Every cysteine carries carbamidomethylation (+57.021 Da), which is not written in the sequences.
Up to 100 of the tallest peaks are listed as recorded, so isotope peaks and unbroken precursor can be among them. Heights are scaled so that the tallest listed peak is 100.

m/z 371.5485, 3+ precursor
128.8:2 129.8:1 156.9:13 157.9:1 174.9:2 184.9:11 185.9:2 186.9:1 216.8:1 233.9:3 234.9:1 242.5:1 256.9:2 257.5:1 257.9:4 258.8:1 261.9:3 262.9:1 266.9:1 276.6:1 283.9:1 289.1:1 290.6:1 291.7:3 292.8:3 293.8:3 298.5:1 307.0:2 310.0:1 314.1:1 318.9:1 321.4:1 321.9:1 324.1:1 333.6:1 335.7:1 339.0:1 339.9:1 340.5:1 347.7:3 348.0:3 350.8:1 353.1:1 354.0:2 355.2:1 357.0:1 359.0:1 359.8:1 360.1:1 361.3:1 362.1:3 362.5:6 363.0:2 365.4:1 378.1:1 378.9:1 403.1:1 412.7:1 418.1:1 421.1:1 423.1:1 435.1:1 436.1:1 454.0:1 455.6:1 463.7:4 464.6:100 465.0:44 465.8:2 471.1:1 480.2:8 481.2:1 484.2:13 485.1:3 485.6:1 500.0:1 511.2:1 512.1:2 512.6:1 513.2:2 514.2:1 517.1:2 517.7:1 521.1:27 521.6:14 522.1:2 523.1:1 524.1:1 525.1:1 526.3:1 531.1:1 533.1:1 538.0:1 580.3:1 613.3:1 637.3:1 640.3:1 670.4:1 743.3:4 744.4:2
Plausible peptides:
* ALGKPIDEAAK (confidence 95%)
Chemical formula: C49H85N13O16
Monoisotopic mass: 1111.6237 Da
Mass error: -0.0 ppm
Share of listed intensity explained: 45%
Cleavages seen: 4 of 10
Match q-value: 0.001
Ion assignments: 743.3 (y7), 464.6 (y9 2+), 521.1 (y10 2+), 184.9 (b2), 484.2 (b10 2+), 744.4 (y7 M+1)

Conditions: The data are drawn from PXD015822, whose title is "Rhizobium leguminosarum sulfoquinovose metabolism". The sample is from Rhizobium cf. leguminosarum. Experimental condition: material: whole cell lysate; treatment: sulfoquinovose. Digestion of the proteins employed trypsin. For these measurements the instrument was LTQ Orbitrap Elite and fragmentation was done by CID. Fragment m/z values are accurate only to about 0.5.